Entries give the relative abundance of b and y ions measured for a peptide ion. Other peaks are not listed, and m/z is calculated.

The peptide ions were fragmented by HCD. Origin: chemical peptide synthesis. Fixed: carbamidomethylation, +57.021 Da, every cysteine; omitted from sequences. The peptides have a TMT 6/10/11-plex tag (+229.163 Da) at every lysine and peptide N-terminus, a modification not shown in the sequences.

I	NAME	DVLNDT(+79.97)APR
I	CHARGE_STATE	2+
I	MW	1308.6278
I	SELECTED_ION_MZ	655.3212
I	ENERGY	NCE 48
# peak_mz|INTENSITY|ion
175.119|48.0|y1
272.172|32.0|y2
343.209|18.0|y3
345.197|100.0|b1
444.266|65.0|b2
557.350|35.0|b3
671.393|18.0|b4
786.419|16.0|b5

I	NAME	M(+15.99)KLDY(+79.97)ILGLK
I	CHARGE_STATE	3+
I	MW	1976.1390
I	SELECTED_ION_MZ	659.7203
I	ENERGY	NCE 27
# peak_mz|INTENSITY|ion
367.735|9.0|b2²⁺
376.276|49.0|y1
424.277|20.0|b3²⁺
481.791|100.0|b4²⁺
489.360|24.0|y2
546.381|74.0|y3
603.306|25.0|b5²⁺
716.390|82.0|b7²⁺
744.901|31.0|b8²⁺
772.549|5.0|y5
800.978|7.0|y9²⁺
801.443|25.0|b9²⁺
1015.579|27.0|y6
1130.606|6.0|y7

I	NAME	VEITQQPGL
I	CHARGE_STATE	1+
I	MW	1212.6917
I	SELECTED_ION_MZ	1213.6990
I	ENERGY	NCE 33
# peak_mz|INTENSITY|ion
189.123|3.0|y2
286.176|9.0|y3
329.239|17.0|b1
414.235|2.0|y4
458.281|56.0|b2
571.365|42.0|b3
672.413|36.0|b4
800.472|56.0|b5
928.530|100.0|b6
1025.583|1.0|b7
1082.604|3.0|b8

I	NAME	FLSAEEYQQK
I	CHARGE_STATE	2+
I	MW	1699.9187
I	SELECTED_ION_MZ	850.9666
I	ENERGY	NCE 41
# peak_mz|INTENSITY|ion
376.276|48.0|y1
377.239|100.0|b1
490.323|46.0|b2
504.334|26.0|y2
577.355|48.0|b3
632.393|19.0|y3
648.392|25.0|b4
777.434|46.0|b5
795.456|13.0|y4
906.477|44.0|b6
924.499|5.0|y5
1053.541|4.0|y6
1069.540|12.0|b7
1197.599|6.0|b8
1211.611|5.0|y8
1324.695|5.0|y9

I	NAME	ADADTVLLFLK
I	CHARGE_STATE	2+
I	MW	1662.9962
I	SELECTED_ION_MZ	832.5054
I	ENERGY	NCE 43
# peak_mz|INTENSITY|ion
301.207|32.0|b1
376.276|81.0|y1
416.234|97.0|b2
487.271|17.0|b3
489.360|44.0|y2
602.298|100.0|b4
636.428|36.0|y3
703.346|68.0|b5
749.512|20.0|y4
802.414|64.0|b6
862.596|14.0|y5
915.498|56.0|b7
961.665|4.0|y6
1028.583|22.0|b8
1062.712|5.0|y7
1175.651|5.0|b9
1248.776|2.0|y9
1288.735|1.0|b10

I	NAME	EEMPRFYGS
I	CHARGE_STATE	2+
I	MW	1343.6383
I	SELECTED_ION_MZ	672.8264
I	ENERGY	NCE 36
# peak_mz|INTENSITY|ion
106.050|4.0|y1
163.071|6.1|y2
326.135|6.1|y3
359.213|25.2|b1
436.729|46.5|b5²⁺
488.255|63.6|b2
510.263|9.1|b6²⁺
591.794|12.1|b7²⁺
619.296|100.0|b3
620.305|31.3|b8²⁺
629.304|95.9|y5
716.349|7.1|b4
726.357|34.4|y6
857.397|46.5|y7
986.440|47.5|y8

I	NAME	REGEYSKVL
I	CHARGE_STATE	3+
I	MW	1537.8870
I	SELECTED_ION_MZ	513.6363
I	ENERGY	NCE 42
# peak_mz|INTENSITY|ion
132.102|25.0|y1
193.639|26.0|b1²⁺
231.170|43.0|y2
258.161|18.0|b2²⁺
286.671|20.0|b3²⁺
351.193|100.0|b4²⁺
386.271|22.0|b1
432.724|18.0|b5²⁺
515.314|3.0|b2
572.335|8.0|b3
577.319|32.0|y8²⁺
588.428|38.0|y3
654.869|25.0|b7²⁺
675.460|51.0|y4
701.378|30.0|b4
838.524|18.0|y5
864.441|7.0|b5
951.473|30.0|b6
1024.588|4.0|y7
1153.630|5.0|y8